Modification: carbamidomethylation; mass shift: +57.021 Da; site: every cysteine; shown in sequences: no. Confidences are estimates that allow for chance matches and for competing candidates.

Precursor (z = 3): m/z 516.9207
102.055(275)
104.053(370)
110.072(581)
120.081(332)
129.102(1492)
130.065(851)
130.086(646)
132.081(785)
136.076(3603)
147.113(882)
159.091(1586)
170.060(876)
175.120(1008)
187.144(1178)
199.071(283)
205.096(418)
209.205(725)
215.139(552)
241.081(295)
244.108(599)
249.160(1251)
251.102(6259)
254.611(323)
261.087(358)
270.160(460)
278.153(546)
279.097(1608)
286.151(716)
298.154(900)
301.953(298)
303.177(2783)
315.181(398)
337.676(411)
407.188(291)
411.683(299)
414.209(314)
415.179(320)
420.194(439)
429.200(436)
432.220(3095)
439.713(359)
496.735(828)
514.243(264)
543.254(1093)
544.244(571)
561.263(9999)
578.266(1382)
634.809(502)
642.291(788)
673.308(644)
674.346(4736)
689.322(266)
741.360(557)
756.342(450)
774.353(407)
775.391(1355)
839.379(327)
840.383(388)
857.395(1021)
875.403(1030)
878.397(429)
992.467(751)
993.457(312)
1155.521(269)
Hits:
1. WKGWDTTIEEQR - 0.99
Modifications: none; Molecular formula: C69H101N19O22; Error: +2.2 ppm; Share of listed intensity explained: 52%; Bonds covered: 8 of 11
Peak labels: 102.055: immonium E | 159.091: immonium W | 175.120: y1 | 187.144: int(TI-CO) | 215.139: int(TI) | 244.108: int(GW) | 286.151: y2-NH3 | 298.154: b2-NH3 | 303.177: y2 | 315.181: b2 | 337.676: y5++ | 414.209: y3-H2O | 429.200: b7-H2O++ | 432.220: y3 | 543.254: y4-H2O | 561.263: y4 | 673.308: b5 | 674.346: y5 | 756.342: b6-H2O | 774.353: b6 | 775.391: y6 | 857.395: b7-H2O | 875.403: b7

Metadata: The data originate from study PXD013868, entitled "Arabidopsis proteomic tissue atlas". Sample organism: Arabidopsis thaliana. Atlas of the proteome and phosphoproteome of 30 tissues of Arabidopsis thaliana Col-0, with protein complex profiling by size-exclusion chromatography in leaf, flower and root, and a seed protein chase experiment with cycloheximide or MG132 over 8 to 24 h. Each sample was deeply fractionated offline, so runs are fractions of samples. Recorded for this sample: strain: Columbia-0; genotype: wild type. Proteins were digested with trypsin. The instrument was Q Exactive HF, and the fragmentation method was HCD.